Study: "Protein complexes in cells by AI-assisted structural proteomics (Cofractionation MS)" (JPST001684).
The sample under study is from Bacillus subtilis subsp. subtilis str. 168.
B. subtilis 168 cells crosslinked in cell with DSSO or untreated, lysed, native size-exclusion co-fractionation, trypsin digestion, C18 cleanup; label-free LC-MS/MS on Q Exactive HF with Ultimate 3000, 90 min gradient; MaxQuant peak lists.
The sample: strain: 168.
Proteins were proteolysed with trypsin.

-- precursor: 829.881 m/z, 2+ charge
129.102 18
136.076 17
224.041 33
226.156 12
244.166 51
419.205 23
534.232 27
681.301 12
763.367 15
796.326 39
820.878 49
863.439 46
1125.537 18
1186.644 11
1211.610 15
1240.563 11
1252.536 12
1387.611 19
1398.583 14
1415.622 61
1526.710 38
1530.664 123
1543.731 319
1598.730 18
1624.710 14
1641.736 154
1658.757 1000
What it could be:
* DFRDFDRGENYPK: 99%
Formula: C73H103N21O24; Cleavages seen: 7 of 12; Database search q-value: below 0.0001; Protein match: 2,3-bisphosphoglycerate-independent phosphoglycerate mutase (gpmI, P39773); Position in protein: 276-288; Organism: Bacillus subtilis; Observed mass: 1657.747 Da; Residues the ladder does not order: F2-R3, R7-N10, P12-K13
Explained peaks: 244.166 (y2), 863.439 (y7), 1125.537 (y9), 1240.563 (y10), 1543.731 (y12), 419.205 (b3), 534.232 (b4), 681.301 (b5), 796.326 (b6), 1252.536 (b10), 129.102 (y1-H2O), 226.156 (y2-H2O), 1526.710 (y12-NH3), 763.367 (y12-H2O++), 1398.583 (b11-NH3), 820.878 (prec-H2O++), 1658.757 (prec), 136.076 (Imm-Y)